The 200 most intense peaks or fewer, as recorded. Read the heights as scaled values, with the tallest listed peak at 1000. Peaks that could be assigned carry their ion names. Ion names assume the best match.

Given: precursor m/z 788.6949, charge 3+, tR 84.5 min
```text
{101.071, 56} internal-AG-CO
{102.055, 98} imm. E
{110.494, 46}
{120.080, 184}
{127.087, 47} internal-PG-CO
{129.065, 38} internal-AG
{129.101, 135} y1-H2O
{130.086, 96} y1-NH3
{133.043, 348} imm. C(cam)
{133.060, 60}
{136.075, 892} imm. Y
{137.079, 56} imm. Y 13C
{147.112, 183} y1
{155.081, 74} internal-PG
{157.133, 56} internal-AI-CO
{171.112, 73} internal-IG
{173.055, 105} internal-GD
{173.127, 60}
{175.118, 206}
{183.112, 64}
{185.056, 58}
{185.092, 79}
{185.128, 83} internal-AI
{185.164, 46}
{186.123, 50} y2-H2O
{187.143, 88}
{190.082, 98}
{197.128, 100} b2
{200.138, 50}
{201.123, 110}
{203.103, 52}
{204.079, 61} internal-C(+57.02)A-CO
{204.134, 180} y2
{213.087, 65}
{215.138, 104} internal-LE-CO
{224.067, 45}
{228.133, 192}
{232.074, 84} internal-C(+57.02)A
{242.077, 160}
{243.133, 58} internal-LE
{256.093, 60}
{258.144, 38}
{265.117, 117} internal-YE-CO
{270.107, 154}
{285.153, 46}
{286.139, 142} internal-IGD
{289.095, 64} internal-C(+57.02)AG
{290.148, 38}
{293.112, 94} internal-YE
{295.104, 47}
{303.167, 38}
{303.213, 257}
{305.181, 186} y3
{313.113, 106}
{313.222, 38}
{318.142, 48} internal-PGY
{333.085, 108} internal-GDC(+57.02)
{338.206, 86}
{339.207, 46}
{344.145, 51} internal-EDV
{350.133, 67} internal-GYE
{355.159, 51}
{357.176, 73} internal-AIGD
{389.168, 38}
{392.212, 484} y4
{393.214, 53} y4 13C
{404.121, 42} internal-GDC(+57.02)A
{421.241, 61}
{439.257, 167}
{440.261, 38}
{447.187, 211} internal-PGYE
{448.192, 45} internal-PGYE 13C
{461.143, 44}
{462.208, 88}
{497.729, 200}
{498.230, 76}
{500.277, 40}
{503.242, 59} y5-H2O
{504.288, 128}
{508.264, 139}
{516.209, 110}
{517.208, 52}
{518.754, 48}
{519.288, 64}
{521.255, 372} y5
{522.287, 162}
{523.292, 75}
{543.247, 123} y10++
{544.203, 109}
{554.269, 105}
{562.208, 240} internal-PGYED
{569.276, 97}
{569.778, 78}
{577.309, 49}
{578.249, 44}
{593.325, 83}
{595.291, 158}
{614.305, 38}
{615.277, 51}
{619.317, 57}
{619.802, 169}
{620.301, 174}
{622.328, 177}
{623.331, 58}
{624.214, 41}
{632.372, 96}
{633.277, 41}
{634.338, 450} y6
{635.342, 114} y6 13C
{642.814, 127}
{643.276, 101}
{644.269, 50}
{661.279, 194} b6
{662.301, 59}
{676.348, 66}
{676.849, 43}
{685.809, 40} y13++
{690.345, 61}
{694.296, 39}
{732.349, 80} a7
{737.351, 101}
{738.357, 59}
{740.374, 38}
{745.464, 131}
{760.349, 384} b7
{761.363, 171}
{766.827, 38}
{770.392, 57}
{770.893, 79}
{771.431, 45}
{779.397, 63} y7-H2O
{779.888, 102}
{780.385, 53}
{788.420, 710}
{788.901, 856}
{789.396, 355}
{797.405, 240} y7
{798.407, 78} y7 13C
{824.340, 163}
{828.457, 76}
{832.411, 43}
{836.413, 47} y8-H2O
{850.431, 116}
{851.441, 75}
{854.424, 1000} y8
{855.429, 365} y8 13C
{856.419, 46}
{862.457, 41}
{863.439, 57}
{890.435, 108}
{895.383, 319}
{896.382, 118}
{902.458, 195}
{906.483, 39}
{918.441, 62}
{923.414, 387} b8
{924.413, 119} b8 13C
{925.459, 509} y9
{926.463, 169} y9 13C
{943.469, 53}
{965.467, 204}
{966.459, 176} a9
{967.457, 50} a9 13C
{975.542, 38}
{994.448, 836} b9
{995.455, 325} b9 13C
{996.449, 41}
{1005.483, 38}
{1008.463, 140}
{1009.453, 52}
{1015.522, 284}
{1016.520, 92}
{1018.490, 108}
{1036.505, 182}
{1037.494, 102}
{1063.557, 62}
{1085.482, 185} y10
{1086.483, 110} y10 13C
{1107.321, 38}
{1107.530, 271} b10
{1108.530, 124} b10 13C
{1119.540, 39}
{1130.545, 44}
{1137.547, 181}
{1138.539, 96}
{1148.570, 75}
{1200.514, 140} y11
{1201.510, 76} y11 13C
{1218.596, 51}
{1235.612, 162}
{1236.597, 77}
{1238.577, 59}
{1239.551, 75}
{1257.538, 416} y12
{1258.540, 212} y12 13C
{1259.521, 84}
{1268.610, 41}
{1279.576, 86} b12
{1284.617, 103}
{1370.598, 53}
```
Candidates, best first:
1. VPGYEDVYAIGDC(+57.02)AGYLESTGK - 0.99
Mods: carbamidomethylation on C13; Formula: C104H154N24O37S; Share of listed intensity explained: 49%; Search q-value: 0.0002; Residues whose order the peaks leave open: V1-P2, G3-D6

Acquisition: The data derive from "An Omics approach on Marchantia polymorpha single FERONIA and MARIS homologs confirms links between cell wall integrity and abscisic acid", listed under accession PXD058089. The sample derives from Marchantia polymorpha. Sample conditions: run type: fraction series; material: thallus with rhizoids; pooled conditions: Tak-1, Tak-2, Mpfer-1, Mpmri-1; extract: strong cation exchange fractionation; fraction: SCX fraction 5. Protease used: trypsin. MS instrument: Q Exactive Plus | fragmentation: HCD.